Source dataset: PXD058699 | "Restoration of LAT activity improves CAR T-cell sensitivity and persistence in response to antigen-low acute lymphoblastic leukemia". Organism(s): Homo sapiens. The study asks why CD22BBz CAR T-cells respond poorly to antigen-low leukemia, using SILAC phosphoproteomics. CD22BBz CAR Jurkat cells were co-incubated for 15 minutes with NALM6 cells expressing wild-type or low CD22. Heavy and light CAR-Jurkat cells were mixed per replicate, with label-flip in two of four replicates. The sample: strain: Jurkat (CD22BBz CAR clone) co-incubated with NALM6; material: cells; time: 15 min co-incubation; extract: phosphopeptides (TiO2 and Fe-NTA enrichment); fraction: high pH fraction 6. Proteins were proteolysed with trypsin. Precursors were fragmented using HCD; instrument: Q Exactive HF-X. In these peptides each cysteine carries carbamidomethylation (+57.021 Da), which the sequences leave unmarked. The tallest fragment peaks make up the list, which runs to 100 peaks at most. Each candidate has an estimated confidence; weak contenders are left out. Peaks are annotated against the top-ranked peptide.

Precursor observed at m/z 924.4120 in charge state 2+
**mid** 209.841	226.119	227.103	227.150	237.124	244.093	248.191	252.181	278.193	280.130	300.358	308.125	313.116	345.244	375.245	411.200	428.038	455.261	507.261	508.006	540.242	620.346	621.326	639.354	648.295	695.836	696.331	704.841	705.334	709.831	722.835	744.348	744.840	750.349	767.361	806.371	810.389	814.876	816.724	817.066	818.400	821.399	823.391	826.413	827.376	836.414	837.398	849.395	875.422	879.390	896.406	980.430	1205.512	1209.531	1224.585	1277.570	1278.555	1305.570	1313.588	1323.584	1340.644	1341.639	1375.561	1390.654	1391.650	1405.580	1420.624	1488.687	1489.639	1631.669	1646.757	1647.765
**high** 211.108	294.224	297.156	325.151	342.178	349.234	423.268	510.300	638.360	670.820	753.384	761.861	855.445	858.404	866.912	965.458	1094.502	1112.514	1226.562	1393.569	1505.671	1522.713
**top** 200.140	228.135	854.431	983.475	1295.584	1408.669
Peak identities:
m/z 228.135: b2
m/z 200.140: a2
m/z 1408.669: y12-H3PO4
m/z 854.431: y7
m/z 1295.584: y11-H3PO4
m/z 983.475: y8
m/z 1226.562: y10
m/z 638.360: y5
m/z 342.178: b3
m/z 1522.713: y13-H3PO4
m/z 1112.514: y9
m/z 753.384: y6
m/z 294.224: y2
m/z 510.300: y4
m/z 761.861: y13-H3PO4 2+
m/z 1393.569: y11
m/z 325.151: b3-NH3
m/z 211.108: b2-NH3
m/z 423.268: y3
m/z 965.458: y8-H2O
m/z 1094.502: y9-H2O
m/z 455.261: b4
m/z 875.422: precursor-H3PO4 2+
m/z 767.361: b7-H3PO4
m/z 1209.531: y10-NH3
m/z 621.326: y5-NH3
m/z 648.295: y11-H3PO4 2+
m/z 818.400: y14-H3PO4 2+
m/z 1375.561: y11-H2O
m/z 704.841: y12-H3PO4 2+
m/z 620.346: y5-H2O
m/z 837.398: y7-NH3
m/z 836.414: y7-H2O
m/z 896.406: b8-H3PO4
m/z 244.093: NE internal
Proposed sequence: NLNLS[Phospho]NEETDQSEIR[Label:13C(6)] (prob. 0.99)
Modified residues: phosphorylation on S5 and a heavy SILAC label on R15 | Elemental formula: C64[13C]6H117N22O34P | Explained intensity: 65% | Measured neutral mass: 1846.809 Da